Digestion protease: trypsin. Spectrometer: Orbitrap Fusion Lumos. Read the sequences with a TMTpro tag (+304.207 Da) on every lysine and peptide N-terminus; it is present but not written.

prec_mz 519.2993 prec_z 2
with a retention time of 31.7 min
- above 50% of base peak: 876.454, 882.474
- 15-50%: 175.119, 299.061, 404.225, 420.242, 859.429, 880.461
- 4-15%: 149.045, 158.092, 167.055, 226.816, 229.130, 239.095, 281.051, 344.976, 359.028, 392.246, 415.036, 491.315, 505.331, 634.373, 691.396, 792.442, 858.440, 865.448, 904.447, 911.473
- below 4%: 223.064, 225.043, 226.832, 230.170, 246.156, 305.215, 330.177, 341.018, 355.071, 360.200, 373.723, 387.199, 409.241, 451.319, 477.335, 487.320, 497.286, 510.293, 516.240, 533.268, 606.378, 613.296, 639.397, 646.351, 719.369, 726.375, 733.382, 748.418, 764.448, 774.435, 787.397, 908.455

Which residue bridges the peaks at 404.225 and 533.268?
The interval measures 129.043 and matches glutamate (E), residue mass 129.043.

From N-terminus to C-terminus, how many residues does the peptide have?
It has 7 residues.

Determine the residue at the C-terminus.
Residue: arginine (R).

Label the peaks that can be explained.
175.119,y1
246.156,y2
404.225,y4
533.268,y5
646.351,y6
392.246,b1
505.331,b2
634.373,b3
691.396,b4
792.442,b5
158.092,y1-NH3
229.130,y2-NH3
330.177,y3-NH3
387.199,y4-NH3
516.240,y5-NH3
487.320,b2-H2O
774.435,b5-H2O
477.335,a2
606.378,a3
764.448,a5
510.293,precursor-H2O²⁺
305.215,intact tag

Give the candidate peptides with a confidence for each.
SIEGTAR
How sure: high
Next best: -

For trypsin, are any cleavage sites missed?
Missed sites: 0.